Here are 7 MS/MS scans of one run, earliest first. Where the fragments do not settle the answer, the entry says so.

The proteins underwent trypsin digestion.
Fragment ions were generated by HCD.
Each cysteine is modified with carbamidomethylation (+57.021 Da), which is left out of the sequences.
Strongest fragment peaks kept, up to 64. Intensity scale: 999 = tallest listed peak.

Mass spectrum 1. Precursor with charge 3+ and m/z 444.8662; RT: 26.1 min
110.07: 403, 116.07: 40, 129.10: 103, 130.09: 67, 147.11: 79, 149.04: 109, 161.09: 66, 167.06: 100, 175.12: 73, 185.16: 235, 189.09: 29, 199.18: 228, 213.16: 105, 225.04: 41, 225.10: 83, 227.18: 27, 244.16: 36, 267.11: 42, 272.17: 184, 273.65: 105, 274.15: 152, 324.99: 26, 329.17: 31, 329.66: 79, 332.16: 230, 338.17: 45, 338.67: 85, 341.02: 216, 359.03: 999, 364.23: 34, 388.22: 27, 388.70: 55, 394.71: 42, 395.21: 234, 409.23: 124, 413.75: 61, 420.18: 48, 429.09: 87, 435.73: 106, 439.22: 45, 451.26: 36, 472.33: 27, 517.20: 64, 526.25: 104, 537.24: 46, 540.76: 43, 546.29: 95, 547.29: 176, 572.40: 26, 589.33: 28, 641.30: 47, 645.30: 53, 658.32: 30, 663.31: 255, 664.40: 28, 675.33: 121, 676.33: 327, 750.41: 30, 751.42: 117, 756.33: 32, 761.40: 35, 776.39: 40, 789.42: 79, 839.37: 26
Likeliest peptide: TSAGIM[Oxidation]DHEEAR (prob. 55%)
Assignments: {"110.07": "immonium H", "161.09": "a(2)", "175.12": "y(1)", "189.09": "b(2)", "537.24": "y(9)(2+)", "641.30": "y(5)", "756.33": "y(6)", "839.37": "y(7)-64"}

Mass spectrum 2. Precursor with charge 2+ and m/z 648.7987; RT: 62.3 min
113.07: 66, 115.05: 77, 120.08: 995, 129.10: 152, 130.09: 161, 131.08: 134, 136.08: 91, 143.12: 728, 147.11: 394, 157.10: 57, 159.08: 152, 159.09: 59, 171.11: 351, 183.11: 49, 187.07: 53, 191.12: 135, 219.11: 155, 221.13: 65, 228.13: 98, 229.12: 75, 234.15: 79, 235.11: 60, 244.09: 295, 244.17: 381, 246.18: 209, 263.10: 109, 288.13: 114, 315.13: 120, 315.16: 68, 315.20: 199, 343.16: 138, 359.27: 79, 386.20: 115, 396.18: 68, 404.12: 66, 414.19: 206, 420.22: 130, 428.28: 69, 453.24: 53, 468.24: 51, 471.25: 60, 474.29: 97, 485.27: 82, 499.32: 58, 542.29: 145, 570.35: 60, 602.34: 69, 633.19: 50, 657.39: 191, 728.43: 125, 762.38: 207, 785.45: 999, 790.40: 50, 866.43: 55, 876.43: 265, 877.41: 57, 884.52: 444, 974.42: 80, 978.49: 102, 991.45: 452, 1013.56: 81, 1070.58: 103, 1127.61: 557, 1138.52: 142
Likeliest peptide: GTFDNCQDIVK (prob. 99%)
Assignments: {"120.08": "immonium F", "129.10": "y(1)-18", "130.09": "y(1)-17", "131.08": "a(2)", "147.11": "y(1)", "159.08": "b(2)", "246.18": "y(2)", "288.13": "b(3)-18", "359.27": "y(3)", "474.29": "y(4)", "602.34": "y(5)", "762.38": "y(6)", "876.43": "y(7)", "974.42": "y(8)-17", "991.45": "y(8)", "1138.52": "y(9)"}

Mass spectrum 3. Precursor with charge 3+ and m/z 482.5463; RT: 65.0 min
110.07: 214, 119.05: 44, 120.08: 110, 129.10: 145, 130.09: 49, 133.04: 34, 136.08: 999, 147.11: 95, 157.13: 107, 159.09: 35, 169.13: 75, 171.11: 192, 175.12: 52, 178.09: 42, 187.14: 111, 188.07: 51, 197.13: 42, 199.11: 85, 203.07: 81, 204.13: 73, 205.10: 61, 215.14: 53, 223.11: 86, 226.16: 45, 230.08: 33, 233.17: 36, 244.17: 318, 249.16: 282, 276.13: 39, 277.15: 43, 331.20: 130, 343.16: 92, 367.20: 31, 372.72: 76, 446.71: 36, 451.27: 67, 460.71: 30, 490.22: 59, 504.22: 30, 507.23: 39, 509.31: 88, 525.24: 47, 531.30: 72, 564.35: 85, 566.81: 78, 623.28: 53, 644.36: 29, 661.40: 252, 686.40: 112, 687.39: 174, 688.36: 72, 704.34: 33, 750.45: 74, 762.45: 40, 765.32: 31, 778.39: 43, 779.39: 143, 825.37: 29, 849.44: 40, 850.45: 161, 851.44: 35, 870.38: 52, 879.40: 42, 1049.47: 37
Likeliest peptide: YSGVCHTDLHAW (prob. 45%)
Assignments: {"110.07": "immonium H", "133.04": "immonium C(cam)", "136.08": "immonium Y", "159.09": "immonium W", "205.10": "y(1)", "223.11": "a(2)", "276.13": "y(2)", "623.28": "y(5)-18", "879.40": "y(7)"}

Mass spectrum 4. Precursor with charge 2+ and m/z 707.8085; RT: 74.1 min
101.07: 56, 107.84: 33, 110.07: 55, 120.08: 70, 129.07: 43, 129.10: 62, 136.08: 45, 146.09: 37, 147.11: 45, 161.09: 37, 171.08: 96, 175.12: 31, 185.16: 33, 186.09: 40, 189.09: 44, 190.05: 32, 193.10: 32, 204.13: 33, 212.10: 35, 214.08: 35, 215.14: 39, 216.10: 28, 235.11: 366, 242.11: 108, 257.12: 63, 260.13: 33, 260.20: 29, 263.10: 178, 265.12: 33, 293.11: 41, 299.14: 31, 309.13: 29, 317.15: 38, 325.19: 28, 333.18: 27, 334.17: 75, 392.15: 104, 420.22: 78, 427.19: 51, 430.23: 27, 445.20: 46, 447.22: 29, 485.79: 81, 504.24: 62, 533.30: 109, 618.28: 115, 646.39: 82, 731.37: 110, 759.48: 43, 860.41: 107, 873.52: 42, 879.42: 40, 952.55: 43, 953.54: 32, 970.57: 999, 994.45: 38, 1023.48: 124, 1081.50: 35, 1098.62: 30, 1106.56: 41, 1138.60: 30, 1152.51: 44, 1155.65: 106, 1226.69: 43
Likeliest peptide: DFEYEINGNEGK (prob. 99%)
Assignments: {"120.08": "immonium F", "129.10": "y(1)-18", "136.08": "immonium Y", "147.11": "y(1)", "204.13": "y(2)", "235.11": "a(2)", "263.10": "b(2)", "392.15": "b(3)", "447.22": "y(4)", "504.24": "y(5)", "618.28": "y(6)", "731.37": "y(7)", "860.41": "y(8)", "1023.48": "y(9)", "1152.51": "y(10)"}

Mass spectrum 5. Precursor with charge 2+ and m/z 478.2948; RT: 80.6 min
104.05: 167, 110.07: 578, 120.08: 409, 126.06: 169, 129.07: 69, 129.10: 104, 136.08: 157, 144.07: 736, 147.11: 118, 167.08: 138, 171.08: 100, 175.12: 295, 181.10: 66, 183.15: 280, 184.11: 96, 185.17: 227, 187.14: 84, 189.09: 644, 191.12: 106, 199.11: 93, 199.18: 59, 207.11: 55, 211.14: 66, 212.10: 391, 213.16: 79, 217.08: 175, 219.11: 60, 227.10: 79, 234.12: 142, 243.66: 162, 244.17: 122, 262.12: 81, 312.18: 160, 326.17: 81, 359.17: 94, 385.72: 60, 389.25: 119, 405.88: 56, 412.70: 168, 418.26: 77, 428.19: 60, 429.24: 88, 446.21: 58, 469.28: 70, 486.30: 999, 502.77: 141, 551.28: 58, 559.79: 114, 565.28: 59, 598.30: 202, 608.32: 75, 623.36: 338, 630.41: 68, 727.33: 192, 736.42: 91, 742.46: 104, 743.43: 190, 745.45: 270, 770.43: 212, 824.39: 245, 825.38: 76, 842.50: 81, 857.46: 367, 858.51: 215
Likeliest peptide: PLDVITGIK (prob. 45%)
Assignments: {"129.10": "y(1)-18", "147.11": "y(1)", "183.15": "a(2)", "211.14": "b(2)", "326.17": "b(3)", "418.26": "y(4)", "469.28": "parent-18(2+)", "630.41": "y(6)", "745.45": "y(7)"}

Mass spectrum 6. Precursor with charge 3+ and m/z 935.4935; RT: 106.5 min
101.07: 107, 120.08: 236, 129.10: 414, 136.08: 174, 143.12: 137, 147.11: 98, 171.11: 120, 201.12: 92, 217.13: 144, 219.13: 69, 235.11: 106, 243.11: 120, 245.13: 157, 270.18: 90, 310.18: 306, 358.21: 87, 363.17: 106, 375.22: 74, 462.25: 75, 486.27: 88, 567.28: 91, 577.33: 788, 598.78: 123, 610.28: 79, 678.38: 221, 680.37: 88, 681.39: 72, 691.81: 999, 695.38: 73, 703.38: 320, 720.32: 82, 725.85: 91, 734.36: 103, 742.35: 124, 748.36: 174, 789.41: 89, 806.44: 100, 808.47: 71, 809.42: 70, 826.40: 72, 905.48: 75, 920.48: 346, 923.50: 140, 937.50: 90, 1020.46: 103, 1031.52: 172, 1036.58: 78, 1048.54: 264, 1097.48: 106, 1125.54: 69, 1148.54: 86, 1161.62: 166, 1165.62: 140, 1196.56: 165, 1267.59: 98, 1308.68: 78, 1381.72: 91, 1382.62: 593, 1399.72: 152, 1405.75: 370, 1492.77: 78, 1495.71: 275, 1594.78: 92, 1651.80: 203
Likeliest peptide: EVKPQVNQIEFSPFLQNQTPGIYK (prob. 99%)
Assignments: {"101.07": "immonium Q", "120.08": "immonium F", "129.10": "y(1)-18", "136.08": "immonium Y", "143.12": "internal GI-28", "147.11": "y(1)", "171.11": "internal GI", "201.12": "a(2)", "217.13": "internal PF-28", "235.11": "internal FS", "243.11": "internal NQ", "245.13": "internal PF", "310.18": "y(2)", "358.21": "internal PFL", "462.25": "b(8)(2+)", "567.28": "internal PQVNQ", "577.33": "y(5)", "678.38": "y(6)", "680.37": "internal PQVNQI", "681.39": "b(6)", "703.38": "y(12)(2+)", "789.41": "y(7)-17", "806.44": "y(7)", "905.48": "b(8)-18", "920.48": "y(8)", "923.50": "b(8)", "1031.52": "y(9)-17", "1036.58": "b(9)", "1048.54": "y(9)", "1161.62": "y(10)", "1165.62": "b(10)", "1381.72": "b(12)-18", "1399.72": "b(12)", "1405.75": "y(12)", "1492.77": "y(13)"}

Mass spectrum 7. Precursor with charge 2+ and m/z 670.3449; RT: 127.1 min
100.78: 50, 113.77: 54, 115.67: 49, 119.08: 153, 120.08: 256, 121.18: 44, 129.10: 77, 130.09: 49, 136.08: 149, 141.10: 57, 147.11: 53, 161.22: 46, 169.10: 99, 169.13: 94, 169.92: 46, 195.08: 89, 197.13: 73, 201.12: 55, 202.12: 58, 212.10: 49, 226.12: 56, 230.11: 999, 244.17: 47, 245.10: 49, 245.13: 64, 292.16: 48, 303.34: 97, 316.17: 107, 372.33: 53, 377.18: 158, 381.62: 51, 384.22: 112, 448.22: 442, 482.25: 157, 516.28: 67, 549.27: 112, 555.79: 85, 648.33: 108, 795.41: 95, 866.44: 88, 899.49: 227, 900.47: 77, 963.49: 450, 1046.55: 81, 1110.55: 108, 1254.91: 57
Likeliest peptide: TQFPAFVTPM[Oxidation]GK (prob. 90%)
Assignments: {"120.08": "immonium F", "129.10": "y(1)-18", "130.09": "y(1)-17", "141.10": "internal PA-28", "147.11": "y(1)", "169.10": "internal PA", "201.12": "internal VT", "202.12": "a(2)", "212.10": "b(2)-18", "230.11": "b(2)", "245.13": "internal FP", "316.17": "internal FPA", "377.18": "b(3)", "384.22": "y(4)-64", "448.22": "y(4)", "482.25": "y(9)(2+)", "516.28": "internal PAFVT", "549.27": "y(5)", "555.79": "y(10)(2+)", "648.33": "y(6)", "795.41": "y(7)", "866.44": "y(8)", "963.49": "y(9)", "1110.55": "y(10)"}